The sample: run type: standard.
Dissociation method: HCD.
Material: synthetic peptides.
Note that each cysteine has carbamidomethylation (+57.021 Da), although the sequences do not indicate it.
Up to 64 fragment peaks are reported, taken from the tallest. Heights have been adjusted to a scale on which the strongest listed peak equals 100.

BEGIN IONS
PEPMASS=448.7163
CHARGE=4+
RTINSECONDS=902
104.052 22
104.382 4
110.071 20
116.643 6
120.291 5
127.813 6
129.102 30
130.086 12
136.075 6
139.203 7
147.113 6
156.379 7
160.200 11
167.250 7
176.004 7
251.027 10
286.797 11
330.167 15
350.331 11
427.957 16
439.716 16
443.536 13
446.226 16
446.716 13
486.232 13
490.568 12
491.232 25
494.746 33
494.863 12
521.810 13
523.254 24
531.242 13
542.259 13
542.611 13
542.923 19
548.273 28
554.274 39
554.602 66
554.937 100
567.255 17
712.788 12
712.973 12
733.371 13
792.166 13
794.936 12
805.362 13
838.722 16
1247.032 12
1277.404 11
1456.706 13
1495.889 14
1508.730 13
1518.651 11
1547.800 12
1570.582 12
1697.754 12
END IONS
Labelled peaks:
m/z 147.113: y1
m/z 491.232: y4
m/z 733.371: y6
m/z 446.226: y8++
m/z 494.746: y9++
m/z 330.167: y9+++
m/z 523.254: y10++
m/z 554.274: y16+++
m/z 129.102: y1-H2O
m/z 130.086: y1-NH3
m/z 486.232: y9-NH3++
m/z 104.052: imm(M)
Ranked matches:
1. MSRPSSTGPSANKPCSK (90%)
Modified residues: only the fixed ones; Elemental formula: C71H122N24O26S2; Theoretical neutral mass: 1790.8404 Da; Precursor error: -2.4 ppm; Precursor neutral mass: 1790.836 Da